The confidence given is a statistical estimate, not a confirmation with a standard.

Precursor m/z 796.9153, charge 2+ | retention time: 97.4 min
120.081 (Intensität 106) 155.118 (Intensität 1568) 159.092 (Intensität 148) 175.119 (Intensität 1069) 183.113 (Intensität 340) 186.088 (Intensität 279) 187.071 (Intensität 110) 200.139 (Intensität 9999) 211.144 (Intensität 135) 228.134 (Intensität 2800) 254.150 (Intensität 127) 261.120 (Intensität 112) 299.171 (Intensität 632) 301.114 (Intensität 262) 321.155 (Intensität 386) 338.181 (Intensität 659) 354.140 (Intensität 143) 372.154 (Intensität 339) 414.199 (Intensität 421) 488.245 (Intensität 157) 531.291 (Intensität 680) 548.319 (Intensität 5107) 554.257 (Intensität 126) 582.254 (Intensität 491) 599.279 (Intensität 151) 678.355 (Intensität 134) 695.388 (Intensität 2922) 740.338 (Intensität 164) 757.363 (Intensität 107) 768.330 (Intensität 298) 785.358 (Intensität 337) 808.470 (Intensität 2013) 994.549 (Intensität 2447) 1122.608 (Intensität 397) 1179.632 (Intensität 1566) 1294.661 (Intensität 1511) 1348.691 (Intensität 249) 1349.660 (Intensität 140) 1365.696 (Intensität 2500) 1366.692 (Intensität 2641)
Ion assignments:
175.119  y1
338.181  y2
548.319  y4
695.388  y5
808.470  y6
994.549  y7
1122.608  y8
1179.632  y9
1294.661  y10
1365.696  y11
228.134  b2
299.171  b3
414.199  b4
599.279  b6
785.358  b7
321.155  y2-NH3
531.291  y4-NH3
678.355  y5-NH3
582.254  b6-NH3
768.330  b7-NH3
200.139  a2
757.363  a7
186.088  int(GQ)
187.071  int(AD)
211.144  int(PI)
301.114  int(DGQ)
372.154  int(ADGQ)
120.081  imm(F)
159.092  imm(W)
1366.692  y11 isotope
Peptide: [Carbamidomethyl]-GIADGQWLFPIYR, 60%
Neutral mass: 1591.816 Da

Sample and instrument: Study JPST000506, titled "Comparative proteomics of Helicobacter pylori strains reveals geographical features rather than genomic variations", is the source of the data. The sample: organism: Helicobacter pylori. Digestion protease: trypsin.